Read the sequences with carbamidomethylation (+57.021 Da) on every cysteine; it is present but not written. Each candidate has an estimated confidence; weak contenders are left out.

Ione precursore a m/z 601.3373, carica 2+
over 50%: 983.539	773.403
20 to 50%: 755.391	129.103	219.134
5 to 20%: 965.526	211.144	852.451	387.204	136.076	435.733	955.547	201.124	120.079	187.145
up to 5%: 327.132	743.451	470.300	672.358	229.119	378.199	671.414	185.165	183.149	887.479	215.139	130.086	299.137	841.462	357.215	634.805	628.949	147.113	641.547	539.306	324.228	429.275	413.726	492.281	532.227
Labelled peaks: 219.134 = y2, 429.275 = y4, 357.215 = b3, 470.300 = b4, 672.358 = b6, 773.403 = b7, 387.204 = b7++, 435.733 = b8++, 983.539 = b9, 492.281 = b9++, 201.124 = y2-H2O, 755.391 = b7-H2O, 378.199 = b7-H2O++, 852.451 = b8-H2O, 965.526 = b9-H2O, 955.547 = a9, 183.149 = internal PL-CO, 211.144 = internal PL, 229.119 = internal ID, 324.228 = internal PLL
Best candidate: KIDLSDTPLLS
Conf.: confident
Modified residues: none | Calculated mass: 1200.6602 Da | Mass error: -0.1 ppm | Bonds covered: 6 of 10 | Neutral mass: 1200.660 Da | Order not fixed by the main ion series: K1-D3, S5-D6, L10-S11

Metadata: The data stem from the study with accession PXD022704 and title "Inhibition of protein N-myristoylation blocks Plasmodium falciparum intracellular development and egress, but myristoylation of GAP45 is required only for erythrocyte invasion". The sample derives from Plasmodium falciparum 3D7. Saponin-lysed parasites; YnMyr-labelled proteins clicked to AzTB biotin, neutravidin-enriched, reduced, alkylated, on-bead trypsin digested, StageTip desalted; nanoLC C18 50 cm, Q Exactive DDA HCD, label-free quantification. The sample: strain: 3D7; material: schizont-stage parasites (saponin-lysed infected erythrocytes); treatment: vehicle (DMSO); time: 11 hours labelling, 34 to 45 hours post-invasion; medium: RPMI 1640 with Albumax II; extract: YnMyr-labelled proteins, neutravidin enriched. Digestion of the proteins employed trypsin. Instrument | Q Exactive.